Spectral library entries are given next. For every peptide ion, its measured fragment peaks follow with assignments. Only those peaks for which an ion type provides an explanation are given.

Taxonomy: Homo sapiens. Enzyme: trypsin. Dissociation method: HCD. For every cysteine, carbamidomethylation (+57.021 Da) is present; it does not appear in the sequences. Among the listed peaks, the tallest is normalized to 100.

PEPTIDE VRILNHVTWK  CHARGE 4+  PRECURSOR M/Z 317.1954
mass = 110.073 abundance = 68 ann = imm(H)
mass = 129.103 abundance = 24 ann = y1-H2O
mass = 130.088 abundance = 26 ann = y1-NH3
mass = 147.114 abundance = 25 ann = y1
mass = 159.093 abundance = 33 ann = imm(W)
mass = 237.136 abundance = 5 ann = internal HV
mass = 239.152 abundance = 100 ann = b2-NH3
mass = 252.112 abundance = 24 ann = internal NH
mass = 256.179 abundance = 61 ann = b2
mass = 260.142 abundance = 11 ann = internal TW-CO
mass = 288.137 abundance = 12 ann = internal TW
mass = 333.194 abundance = 22 ann = y2
mass = 335.690 abundance = 7 ann = y5^2+
mass = 341.269 abundance = 9 ann = a3
mass = 369.264 abundance = 30 ann = b3
mass = 384.197 abundance = 7 ann = y6-NH3^2+
mass = 389.568 abundance = 6 ann = y9^3+
mass = 392.712 abundance = 13 ann = y6^2+
mass = 434.241 abundance = 37 ann = y3
mass = 497.324 abundance = 30 ann = internal RILN
mass = 533.312 abundance = 31 ann = y4
mass = 596.390 abundance = 10 ann = b5
Confidence in the match: 99%